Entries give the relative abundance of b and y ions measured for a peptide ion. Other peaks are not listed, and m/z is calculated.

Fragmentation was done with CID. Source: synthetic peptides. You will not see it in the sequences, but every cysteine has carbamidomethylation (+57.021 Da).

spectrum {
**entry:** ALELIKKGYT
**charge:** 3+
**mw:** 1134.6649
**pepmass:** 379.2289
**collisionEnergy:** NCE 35
# mass/charge,I(rel),ion
532.821,0.37,y9^2
476.279,1.00,y8^2
468.245,0.02,y4
411.758,0.04,y7^2
355.216,0.02,y6^2
185.128,0.06,b2
}

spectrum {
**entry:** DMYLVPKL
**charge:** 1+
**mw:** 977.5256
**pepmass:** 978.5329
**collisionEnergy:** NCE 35
# mass/charge,I(rel),ion
863.506,0.25,y7
847.438,0.06,b7
732.465,0.05,y6
719.343,0.03,b6
622.291,0.44,b5
569.402,0.05,y5
523.222,0.80,b4
456.318,0.12,y4
410.138,0.67,b3
357.250,1.00,y3
}

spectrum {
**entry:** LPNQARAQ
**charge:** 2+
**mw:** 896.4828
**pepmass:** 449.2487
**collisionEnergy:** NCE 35
# mass/charge,I(rel),ion
784.406,0.05,y7
751.421,0.05,b7
687.353,0.26,y6
680.384,0.03,b6
573.310,0.16,y5
524.283,0.04,b5
445.252,0.18,y4
392.707,1.00,y7^2
376.214,0.03,b7^2
374.215,0.08,y3
344.180,0.15,y6^2
340.696,0.03,b6^2
325.187,0.02,b3
218.114,0.03,y2
211.144,0.07,b2
147.076,0.03,y1
}

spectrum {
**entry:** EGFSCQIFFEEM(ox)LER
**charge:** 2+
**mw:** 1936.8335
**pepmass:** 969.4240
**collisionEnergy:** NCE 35
# mass/charge,I(rel),ion
1763.729,0.03,b14
1634.687,0.02,b13
1604.708,0.03,y12
1521.603,0.03,b12
1517.676,0.04,y11
1374.567,0.03,b11
1357.646,0.12,y10
1245.525,0.04,b10
1229.587,0.23,y9
1116.482,1.00,b9
876.392,0.05,y13^2
822.366,0.51,y6
802.858,0.07,y12^2
759.342,0.06,y11^2
709.261,0.03,b6
693.324,0.24,y5
581.202,0.02,b5
564.281,0.11,y4
558.755,0.01,y8^2
421.172,0.01,b4
417.246,0.05,y3
304.162,0.03,y2
}

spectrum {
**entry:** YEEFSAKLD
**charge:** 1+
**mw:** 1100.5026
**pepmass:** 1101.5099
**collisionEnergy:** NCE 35
# mass/charge,I(rel),ion
968.472,1.00,b8
855.388,0.13,b7
809.404,0.09,y7
727.293,0.16,b6
680.361,0.06,y6
656.256,0.04,b5
569.224,0.04,b4
533.293,0.05,y5
446.261,0.04,y4
422.156,0.07,b3
375.224,0.06,y3
}

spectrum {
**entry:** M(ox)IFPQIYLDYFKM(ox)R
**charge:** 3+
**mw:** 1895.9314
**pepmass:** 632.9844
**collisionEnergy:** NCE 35
# mass/charge,I(rel),ion
875.408,0.07,y6
818.913,1.00,y12^2
788.399,0.02,b12^2
746.391,0.19,b6
745.379,0.71,y11^2
696.853,0.02,y10^2
576.281,0.02,y8^2
494.750,0.02,y7^2
408.195,0.13,b3
299.163,0.01,y4^2
261.127,0.08,b2
}

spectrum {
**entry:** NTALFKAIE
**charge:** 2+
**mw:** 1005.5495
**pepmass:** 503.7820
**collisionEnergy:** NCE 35
# mass/charge,I(rel),ion
859.504,1.00,b8
791.466,0.97,y7
746.420,0.23,b7
720.429,0.93,y6
675.382,0.05,b6
607.345,0.82,y5
547.287,0.13,b5
460.277,0.20,y4
446.761,0.11,y8^2
430.255,0.24,b8^2
400.219,0.41,b4
396.237,0.03,y7^2
373.713,0.09,b7^2
332.182,0.05,y3
287.135,0.43,b3
261.145,0.12,y2
216.098,0.67,b2
148.060,0.16,y1
}